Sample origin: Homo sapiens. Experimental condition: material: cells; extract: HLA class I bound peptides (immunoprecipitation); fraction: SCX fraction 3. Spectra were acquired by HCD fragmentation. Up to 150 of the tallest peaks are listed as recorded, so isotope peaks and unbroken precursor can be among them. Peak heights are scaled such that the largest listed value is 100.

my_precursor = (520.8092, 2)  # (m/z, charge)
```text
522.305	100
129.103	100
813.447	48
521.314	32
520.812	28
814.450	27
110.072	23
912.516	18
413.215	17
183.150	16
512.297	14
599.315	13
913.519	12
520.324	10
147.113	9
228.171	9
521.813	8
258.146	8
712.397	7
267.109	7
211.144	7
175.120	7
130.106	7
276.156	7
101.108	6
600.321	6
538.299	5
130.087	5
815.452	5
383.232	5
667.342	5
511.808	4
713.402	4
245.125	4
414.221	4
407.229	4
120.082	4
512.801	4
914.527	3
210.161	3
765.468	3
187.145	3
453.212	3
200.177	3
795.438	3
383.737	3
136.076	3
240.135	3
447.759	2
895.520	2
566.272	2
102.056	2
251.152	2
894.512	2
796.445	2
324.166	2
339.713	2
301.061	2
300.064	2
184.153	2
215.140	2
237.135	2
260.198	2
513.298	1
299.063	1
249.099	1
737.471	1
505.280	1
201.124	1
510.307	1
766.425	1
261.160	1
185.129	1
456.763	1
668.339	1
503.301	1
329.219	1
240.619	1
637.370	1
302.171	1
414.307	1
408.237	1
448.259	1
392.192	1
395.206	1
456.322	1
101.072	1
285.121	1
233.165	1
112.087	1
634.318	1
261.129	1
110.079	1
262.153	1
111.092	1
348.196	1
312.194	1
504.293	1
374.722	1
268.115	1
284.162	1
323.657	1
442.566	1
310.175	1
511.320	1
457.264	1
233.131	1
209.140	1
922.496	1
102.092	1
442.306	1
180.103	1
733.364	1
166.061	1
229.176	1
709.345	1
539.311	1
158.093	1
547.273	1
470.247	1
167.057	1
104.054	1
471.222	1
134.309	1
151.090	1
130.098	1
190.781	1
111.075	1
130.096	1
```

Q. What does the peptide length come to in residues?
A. The peptide has 9 residues.

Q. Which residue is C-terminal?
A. It is lysine (K).

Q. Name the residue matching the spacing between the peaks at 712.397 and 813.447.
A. Gap: 101.050 | Match: threonine (T) | Residue mass: 101.048

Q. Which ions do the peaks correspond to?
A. y1 at 147.113, y2 at 276.156, y3 at 413.215, y5 at 599.315, y6 at 712.397, y7 at 813.447, y7(2+) at 407.229, y8 at 912.516, y8(2+) at 456.763, b2 at 228.171, b3 at 329.219, b4 at 442.306, b7 at 765.468, b7(2+) at 383.232, b8 at 894.512, b8(2+) at 447.759, y1-18 at 129.103, y1-17 at 130.087, y2-18 at 258.146, y3-18 at 395.206, y7-18 at 795.438, b2-18 at 210.161, b2-17 at 211.144, b3-17 at 312.194, b5-18 at 511.320, b7-17(2+) at 374.722, a1 at 101.108, a2 at 200.177, a4 at 414.307, a7 at 737.471, precursor-18(2+) at 511.808, precursor-17(2+) at 512.297, precursor(2+) at 520.812, TI-28 internal at 187.145, VT internal at 201.124, VH-28 internal at 209.140, TI internal at 215.140, VH internal at 237.135, HE-18 internal at 249.099, HE internal at 267.109, TIS-18 internal at 284.162, TIS internal at 302.171, SVH internal at 324.166, SVHE internal at 453.212, imm E at 102.056, imm H at 110.072, imm H+i at 111.075, b2+i at 229.176, HE internal+i at 268.115, b7(2+)+i at 383.737, y3+i at 414.221, b8(2+)+i at 448.259, y8(2+)+i at 457.264, precursor-17(2+)+i at 512.801, precursor-17(2+)+2i at 513.298, precursor(2+)+i at 521.314, precursor(2+)+2i at 521.813, y5+i at 600.321, y6+i at 713.402, y7-18+i at 796.445, y7+i at 814.450, y7+2i at 815.452, b8+i at 895.520, y8+i at 913.519, y8+2i at 914.527

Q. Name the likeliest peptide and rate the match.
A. KVTISVHEK
How sure: very strong, 99%

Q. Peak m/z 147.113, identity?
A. The ion y1 gives the peak at m/z 147.113; it corresponds to the last residue (K), charge 1+.

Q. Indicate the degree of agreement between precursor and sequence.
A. Referenced to the computed m/z of 520.8086, the error is +1.2 ppm.

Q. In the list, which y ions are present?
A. y1, y2, y3, y5, y6, y7 and y8.